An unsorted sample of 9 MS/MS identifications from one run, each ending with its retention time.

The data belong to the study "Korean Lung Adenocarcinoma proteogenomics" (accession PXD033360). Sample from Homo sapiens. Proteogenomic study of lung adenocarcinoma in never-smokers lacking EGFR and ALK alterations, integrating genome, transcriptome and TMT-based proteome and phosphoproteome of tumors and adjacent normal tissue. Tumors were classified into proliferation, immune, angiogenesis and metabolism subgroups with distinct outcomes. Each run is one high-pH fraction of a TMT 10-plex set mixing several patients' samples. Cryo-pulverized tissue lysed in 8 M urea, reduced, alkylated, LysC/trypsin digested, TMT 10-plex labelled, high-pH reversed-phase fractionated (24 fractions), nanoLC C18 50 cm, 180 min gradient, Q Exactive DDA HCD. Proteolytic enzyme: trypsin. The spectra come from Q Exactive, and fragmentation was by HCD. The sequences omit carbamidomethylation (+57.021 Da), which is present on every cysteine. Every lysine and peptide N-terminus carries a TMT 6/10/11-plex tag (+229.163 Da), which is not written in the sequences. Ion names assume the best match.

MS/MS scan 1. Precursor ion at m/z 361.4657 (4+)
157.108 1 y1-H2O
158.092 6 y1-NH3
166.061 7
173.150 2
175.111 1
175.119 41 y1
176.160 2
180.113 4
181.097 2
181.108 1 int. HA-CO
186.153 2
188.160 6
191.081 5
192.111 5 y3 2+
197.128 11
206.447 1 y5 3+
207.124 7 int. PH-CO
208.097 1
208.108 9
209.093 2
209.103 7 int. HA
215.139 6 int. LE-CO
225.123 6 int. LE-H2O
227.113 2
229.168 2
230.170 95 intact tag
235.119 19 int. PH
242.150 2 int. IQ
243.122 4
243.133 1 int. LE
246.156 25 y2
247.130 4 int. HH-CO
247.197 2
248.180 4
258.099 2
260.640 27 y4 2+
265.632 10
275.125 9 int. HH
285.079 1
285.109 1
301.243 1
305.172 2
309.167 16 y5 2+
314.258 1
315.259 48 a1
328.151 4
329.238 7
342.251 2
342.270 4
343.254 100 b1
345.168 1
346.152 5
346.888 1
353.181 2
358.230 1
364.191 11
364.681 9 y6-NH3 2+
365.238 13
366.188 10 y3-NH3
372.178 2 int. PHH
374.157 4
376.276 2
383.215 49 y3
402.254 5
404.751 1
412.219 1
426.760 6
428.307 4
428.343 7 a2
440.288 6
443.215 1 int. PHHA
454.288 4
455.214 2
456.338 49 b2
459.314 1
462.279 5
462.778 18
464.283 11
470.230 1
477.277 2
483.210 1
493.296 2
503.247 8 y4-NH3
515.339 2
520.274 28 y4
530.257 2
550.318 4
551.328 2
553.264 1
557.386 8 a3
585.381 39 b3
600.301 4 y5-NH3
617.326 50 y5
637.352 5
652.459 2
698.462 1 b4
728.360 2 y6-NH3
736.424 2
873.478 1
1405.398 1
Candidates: {"ILEIQPHHAR": "confident, 99%"}
RT (min): 85.6

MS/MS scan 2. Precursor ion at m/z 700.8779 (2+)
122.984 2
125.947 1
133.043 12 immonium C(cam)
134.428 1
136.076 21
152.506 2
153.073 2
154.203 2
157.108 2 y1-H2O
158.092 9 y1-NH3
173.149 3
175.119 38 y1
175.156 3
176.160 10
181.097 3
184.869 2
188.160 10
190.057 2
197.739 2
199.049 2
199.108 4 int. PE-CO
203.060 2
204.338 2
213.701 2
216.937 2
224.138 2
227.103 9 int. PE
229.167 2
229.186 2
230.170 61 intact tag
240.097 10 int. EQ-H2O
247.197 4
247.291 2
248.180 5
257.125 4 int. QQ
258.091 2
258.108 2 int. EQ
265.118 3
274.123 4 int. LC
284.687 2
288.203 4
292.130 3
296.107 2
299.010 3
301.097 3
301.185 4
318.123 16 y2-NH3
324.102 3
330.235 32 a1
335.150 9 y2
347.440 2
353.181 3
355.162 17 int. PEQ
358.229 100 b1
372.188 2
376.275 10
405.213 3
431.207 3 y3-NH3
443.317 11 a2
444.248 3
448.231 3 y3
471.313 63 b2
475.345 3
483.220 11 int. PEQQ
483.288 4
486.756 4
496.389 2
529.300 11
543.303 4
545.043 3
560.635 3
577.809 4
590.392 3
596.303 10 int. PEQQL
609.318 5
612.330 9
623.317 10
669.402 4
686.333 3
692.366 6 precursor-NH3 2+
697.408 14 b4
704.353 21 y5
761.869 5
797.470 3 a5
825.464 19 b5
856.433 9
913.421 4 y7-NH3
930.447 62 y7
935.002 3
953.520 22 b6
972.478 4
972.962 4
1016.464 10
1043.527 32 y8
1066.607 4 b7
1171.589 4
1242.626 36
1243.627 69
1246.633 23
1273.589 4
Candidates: {"QLPEQQLCR": "confident, 99%"}
RT (min): 99.3

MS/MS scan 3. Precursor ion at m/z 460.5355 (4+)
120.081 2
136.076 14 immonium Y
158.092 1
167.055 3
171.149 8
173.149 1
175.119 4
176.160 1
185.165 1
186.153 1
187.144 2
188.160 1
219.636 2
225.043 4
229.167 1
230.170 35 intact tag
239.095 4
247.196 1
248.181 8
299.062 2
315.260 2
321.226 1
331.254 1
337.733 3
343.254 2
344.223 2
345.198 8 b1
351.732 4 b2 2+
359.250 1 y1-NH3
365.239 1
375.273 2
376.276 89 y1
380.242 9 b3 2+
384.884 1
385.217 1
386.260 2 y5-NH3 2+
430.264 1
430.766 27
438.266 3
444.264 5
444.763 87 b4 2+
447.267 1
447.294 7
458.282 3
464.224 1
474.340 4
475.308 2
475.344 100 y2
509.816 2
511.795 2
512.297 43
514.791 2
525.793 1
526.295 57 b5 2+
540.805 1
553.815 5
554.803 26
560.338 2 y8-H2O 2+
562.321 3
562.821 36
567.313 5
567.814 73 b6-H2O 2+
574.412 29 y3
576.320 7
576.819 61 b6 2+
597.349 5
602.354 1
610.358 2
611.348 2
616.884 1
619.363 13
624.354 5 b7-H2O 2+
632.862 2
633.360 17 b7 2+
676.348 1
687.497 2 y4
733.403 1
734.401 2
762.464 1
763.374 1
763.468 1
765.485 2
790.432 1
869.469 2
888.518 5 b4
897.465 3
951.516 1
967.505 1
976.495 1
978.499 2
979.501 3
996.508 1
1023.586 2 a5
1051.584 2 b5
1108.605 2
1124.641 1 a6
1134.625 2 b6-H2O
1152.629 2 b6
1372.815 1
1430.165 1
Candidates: {"DKGEYTLVVK": "confident, 99%"}
RT (min): 119.8

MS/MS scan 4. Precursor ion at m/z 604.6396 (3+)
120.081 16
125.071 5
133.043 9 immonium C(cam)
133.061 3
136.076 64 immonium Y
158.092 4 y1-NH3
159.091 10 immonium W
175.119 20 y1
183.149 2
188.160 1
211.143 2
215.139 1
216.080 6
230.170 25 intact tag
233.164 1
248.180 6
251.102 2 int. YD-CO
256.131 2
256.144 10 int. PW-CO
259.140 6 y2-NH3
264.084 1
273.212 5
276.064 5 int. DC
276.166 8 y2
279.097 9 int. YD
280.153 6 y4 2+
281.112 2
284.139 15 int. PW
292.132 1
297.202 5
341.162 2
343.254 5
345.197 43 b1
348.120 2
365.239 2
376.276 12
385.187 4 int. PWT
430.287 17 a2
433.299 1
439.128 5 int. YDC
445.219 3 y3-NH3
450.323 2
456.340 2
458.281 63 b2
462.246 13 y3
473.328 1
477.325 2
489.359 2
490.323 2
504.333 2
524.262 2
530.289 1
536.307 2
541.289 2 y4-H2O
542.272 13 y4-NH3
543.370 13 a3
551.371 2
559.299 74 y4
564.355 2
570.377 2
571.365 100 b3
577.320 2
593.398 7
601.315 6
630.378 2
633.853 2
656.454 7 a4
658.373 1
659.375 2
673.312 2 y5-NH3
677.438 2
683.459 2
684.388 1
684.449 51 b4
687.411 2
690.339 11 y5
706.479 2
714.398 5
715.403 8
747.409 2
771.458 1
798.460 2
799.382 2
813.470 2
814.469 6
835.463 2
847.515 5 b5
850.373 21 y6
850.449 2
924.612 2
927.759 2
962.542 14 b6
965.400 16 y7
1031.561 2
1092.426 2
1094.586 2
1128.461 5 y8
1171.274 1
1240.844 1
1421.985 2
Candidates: {"DLLLYDCMPWTR": "confident, 99%"}
RT (min): 169.9

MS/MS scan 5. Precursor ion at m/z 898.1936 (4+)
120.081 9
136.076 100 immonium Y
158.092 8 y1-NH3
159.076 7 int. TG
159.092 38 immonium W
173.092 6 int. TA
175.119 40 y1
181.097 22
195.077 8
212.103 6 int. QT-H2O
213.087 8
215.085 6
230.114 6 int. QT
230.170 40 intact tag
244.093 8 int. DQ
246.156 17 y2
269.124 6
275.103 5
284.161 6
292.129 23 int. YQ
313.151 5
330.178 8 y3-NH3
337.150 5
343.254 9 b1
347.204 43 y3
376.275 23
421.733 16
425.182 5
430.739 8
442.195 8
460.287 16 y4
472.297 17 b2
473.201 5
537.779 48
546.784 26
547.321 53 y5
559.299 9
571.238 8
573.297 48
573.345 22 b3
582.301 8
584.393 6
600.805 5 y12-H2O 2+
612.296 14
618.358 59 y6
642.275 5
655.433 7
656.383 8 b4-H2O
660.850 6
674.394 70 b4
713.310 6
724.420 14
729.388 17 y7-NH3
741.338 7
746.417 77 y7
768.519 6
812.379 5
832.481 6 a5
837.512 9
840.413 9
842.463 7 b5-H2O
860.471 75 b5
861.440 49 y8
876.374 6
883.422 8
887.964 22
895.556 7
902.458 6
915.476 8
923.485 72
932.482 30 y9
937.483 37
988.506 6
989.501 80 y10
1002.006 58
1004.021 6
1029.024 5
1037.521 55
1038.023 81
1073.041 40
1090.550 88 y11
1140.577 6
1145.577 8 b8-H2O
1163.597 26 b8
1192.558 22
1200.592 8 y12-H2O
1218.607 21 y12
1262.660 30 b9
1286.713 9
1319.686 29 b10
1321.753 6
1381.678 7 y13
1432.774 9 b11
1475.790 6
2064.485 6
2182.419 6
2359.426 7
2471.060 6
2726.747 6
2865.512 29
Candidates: {"LETTWMTAVGLSEM(ox)AAEAAYQTGADQASITAR": "confident, 99%"}
RT (min): 174.2

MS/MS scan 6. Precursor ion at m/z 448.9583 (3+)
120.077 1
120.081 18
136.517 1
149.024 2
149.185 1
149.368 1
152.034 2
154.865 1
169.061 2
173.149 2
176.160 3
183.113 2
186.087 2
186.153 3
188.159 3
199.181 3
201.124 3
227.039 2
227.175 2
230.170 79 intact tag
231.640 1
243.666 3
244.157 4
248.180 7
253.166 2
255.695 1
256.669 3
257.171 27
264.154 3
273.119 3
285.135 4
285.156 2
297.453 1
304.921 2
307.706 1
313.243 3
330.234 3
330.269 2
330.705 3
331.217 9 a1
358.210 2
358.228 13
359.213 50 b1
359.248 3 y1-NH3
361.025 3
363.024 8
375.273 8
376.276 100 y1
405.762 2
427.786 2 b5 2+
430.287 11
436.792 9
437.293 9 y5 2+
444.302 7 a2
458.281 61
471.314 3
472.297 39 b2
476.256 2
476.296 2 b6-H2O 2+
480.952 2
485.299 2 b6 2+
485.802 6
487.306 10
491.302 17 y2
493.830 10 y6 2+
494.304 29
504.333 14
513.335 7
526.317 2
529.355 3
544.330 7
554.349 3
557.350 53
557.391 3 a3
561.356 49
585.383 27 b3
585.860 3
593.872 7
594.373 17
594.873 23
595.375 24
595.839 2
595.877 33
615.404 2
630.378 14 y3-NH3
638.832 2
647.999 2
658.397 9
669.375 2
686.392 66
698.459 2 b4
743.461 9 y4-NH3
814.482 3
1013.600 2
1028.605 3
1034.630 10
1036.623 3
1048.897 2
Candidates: {"EILIRDK": "probable, 95%"}
RT (min): 104.7

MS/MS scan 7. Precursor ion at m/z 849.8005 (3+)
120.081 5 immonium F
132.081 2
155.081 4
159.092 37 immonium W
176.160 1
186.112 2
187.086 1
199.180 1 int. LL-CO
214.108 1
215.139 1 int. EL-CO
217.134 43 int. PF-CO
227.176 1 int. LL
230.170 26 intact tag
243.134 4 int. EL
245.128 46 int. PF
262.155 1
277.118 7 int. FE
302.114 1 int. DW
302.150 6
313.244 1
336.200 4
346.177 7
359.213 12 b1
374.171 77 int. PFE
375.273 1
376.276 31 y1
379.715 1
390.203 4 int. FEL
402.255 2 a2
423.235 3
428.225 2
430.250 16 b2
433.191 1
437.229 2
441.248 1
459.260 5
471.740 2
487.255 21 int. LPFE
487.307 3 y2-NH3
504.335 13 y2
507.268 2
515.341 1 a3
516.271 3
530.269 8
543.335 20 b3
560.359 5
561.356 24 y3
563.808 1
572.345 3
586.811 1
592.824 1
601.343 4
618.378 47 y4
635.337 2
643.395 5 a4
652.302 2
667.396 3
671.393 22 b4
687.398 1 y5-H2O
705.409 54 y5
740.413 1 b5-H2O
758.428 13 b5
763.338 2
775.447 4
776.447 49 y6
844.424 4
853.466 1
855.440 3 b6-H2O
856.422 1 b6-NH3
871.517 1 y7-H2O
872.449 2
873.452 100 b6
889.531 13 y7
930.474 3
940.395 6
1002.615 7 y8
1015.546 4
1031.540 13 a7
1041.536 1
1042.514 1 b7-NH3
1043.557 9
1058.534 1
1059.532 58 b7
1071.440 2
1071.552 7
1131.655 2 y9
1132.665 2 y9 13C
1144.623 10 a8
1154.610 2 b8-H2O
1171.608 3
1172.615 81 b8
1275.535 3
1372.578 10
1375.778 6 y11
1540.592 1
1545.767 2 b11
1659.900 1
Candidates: {"EALQSDWLPFELLASGGQK": "confident, 99%"}
RT (min): 178.4

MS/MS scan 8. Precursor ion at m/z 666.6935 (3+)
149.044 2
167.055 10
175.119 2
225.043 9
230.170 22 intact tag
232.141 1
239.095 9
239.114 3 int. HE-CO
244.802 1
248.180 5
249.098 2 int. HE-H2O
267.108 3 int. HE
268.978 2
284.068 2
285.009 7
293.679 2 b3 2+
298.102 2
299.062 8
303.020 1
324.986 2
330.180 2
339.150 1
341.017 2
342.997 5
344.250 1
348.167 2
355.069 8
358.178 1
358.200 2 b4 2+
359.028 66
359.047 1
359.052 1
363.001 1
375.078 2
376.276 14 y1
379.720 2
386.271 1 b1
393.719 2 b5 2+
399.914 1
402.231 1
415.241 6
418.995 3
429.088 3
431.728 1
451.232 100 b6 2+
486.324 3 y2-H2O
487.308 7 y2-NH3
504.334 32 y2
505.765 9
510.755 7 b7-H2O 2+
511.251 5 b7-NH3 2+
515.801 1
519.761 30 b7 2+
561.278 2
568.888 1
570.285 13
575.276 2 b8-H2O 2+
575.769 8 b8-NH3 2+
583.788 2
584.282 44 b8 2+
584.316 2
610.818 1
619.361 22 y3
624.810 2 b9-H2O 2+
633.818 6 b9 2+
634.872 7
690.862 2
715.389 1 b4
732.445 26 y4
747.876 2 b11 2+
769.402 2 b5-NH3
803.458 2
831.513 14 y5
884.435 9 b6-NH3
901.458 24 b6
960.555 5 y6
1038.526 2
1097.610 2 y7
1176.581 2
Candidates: {"RAEEADHEVLDQK": "confident, 99%"}
RT (min): 81.1

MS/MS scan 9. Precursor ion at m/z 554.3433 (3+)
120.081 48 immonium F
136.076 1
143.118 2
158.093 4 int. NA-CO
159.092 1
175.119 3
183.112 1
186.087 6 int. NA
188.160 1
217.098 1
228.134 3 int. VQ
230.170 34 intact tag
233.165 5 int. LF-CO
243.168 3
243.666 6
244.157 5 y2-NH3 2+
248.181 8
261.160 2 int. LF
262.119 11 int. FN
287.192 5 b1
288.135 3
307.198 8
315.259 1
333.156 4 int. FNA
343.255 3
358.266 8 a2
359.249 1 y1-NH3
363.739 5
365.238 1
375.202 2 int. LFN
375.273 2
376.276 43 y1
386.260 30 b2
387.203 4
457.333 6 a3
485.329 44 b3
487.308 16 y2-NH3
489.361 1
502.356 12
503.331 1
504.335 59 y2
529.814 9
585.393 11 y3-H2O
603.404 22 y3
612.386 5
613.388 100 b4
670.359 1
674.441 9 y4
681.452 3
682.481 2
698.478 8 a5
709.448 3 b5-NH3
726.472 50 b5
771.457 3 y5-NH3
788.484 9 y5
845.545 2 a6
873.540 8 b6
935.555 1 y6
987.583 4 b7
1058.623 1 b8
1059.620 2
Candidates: {"GVVQLFNAVQK": "confident, 99%"}
RT (min): 156.0